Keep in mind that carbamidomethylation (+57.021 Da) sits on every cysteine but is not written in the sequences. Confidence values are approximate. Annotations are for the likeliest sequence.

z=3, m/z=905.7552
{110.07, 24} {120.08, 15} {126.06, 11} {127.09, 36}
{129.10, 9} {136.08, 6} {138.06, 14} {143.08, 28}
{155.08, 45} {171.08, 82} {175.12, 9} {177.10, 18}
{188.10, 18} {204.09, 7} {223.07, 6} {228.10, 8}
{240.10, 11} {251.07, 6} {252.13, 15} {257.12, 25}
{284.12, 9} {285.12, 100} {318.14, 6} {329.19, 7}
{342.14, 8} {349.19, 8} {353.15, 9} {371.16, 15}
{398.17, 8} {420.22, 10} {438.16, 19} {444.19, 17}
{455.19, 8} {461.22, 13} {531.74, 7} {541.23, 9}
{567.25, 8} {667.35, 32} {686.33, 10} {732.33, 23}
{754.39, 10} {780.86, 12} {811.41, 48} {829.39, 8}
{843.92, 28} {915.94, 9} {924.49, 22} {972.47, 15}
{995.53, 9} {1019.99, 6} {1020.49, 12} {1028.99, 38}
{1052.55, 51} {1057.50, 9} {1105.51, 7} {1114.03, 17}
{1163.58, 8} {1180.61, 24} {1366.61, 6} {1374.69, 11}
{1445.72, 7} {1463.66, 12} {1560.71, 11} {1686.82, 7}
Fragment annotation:
| m/z | ion |
|---|---|
| 175.12 | y1 +R |
| 329.19 | y3 +GP |
| 667.35 | y7 |
| 754.39 | y8 +S |
| 811.41 | y9 +G |
| 924.49 | y10 +I |
| 995.53 | y11 +A |
| 1052.55 | y12 +G |
| 1180.61 | y13 +Q |
| 1374.69 | y15 +GH |
| 1445.72 | y16 +A |
| 1686.82 | y19 +P(+15.99)GA |
| 843.92 | y19²⁺ |
| 915.94 | y21²⁺ +GS |
| 972.47 | y22²⁺ +P(+15.99) |
| 1028.99 | y23²⁺ +P(+15.99) |
| 1057.50 | y24²⁺ +G |
| 1114.03 | y25²⁺ +P(+15.99) |
| 318.14 | b3 +GFP(+15.99) |
| 1163.58 | y13-NH3 |
| 1019.99 | y23-H2O²⁺ |
| 1020.49 | y23-NH3²⁺ |
| 1105.51 | y25-NH3²⁺ |
| 177.10 | a2 |
| 127.09 | int(GP-CO) |
| 143.08 | int(AA) |
| 155.08 | int(GP) |
| 171.08 | int(P(+15.99)G) |
| 228.10 | int(NP(+15.99)) |
| 257.12 | int(QGA) |
| 284.12 | int(P(+15.99)GP(+15.99)) |
| 285.12 | int(P(+15.99)GN) |
| 342.14 | int(GNP(+15.99)G) |
| 371.16 | int(P(+15.99)P(+15.99)GS) |
| 398.17 | int(P(+15.99)GNP(+15.99)) |
| 455.19 | int(P(+15.99)GNP(+15.99)G) |
| 541.23 | int(P(+15.99)GP(+15.99)P(+15.99)GS) |
| 110.07 | imm H |
| 120.08 | imm F |
Proposed sequence: GFP(+15.99)GNP(+15.99)GP(+15.99)P(+15.99)GSP(+15.99)GAAGHQGAIGSP(+15.99)GPAGPR (prob. 65%)

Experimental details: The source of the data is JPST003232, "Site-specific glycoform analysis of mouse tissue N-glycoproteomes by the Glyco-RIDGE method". Organism(s): Mus musculus. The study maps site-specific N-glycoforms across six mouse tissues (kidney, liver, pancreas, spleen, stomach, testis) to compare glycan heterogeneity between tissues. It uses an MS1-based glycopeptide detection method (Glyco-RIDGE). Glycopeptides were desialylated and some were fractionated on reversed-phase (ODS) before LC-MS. Experimental condition: material: spleen. The proteins had been digested by trypsin. Measured on LTQ Orbitrap Velos.